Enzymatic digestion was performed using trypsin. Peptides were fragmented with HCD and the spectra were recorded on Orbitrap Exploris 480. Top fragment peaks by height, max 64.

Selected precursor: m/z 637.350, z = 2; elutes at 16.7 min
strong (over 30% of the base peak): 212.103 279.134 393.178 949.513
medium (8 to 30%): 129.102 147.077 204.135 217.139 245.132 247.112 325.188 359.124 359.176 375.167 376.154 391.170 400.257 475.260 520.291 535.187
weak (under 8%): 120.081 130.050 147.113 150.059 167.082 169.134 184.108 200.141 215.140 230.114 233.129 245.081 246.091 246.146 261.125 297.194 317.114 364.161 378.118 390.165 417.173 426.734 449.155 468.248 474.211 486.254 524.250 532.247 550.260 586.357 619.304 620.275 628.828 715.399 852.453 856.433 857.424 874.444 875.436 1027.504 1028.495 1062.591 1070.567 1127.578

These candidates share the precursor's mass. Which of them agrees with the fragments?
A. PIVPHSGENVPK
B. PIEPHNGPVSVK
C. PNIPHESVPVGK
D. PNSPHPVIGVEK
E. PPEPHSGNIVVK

Answer: C

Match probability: 0.99
Fragment matches:
m/z 147.113: y1
m/z 204.135: y2
m/z 400.257: y4
m/z 586.357: y6
m/z 715.399: y7
m/z 852.453: y8
m/z 426.734: y8++
m/z 949.513: y9
m/z 475.260: y9++
m/z 1062.591: y10
m/z 212.103: b2
m/z 325.188: b3
m/z 874.444: b8
m/z 486.254: b9++
m/z 1070.567: b10
m/z 1127.578: b11
m/z 129.102: y1-H2O
m/z 856.433: b8-H2O
m/z 857.424: b8-NH3
m/z 184.108: a2
m/z 297.194: a3
m/z 364.161: internal-PHE
m/z 550.260: internal-PHESV